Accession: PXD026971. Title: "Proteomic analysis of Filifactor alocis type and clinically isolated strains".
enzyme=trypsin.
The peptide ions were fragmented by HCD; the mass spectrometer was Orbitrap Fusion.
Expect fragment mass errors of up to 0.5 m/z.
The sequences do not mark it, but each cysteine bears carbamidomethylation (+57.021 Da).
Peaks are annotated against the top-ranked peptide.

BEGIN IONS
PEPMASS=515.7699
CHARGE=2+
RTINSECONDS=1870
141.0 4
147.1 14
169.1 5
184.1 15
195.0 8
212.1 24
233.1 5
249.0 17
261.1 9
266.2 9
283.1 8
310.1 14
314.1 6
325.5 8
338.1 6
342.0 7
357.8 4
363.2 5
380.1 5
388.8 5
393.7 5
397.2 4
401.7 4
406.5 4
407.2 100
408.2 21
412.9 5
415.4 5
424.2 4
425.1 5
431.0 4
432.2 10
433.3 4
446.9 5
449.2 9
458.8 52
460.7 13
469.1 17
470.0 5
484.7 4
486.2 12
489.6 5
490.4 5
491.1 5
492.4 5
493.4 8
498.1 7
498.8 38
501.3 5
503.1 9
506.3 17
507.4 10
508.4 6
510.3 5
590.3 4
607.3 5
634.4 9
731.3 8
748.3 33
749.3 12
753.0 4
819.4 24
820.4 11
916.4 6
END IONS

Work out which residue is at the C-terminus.
K = lysine.

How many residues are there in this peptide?
Residue count: 9.

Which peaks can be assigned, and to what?
147.1 y1 +K
310.1 y2 +Y
407.2 y3 +P
506.3 y4 +V
634.4 y5 +Q
748.3 y6 +N
819.4 y7 +A
916.4 y8 +P
458.8 y8^2+
212.1 b2 +NP
283.1 b3 +A
397.2 b4 +N
731.3 y6-17
195.0 b2-17
266.2 b3-17
380.1 b4-17
607.3 b6-17
184.1 a2
408.2 y3 M+1
749.3 y6 M+1
820.4 y7 M+1

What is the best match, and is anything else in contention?
NPANQVPYK, 0.99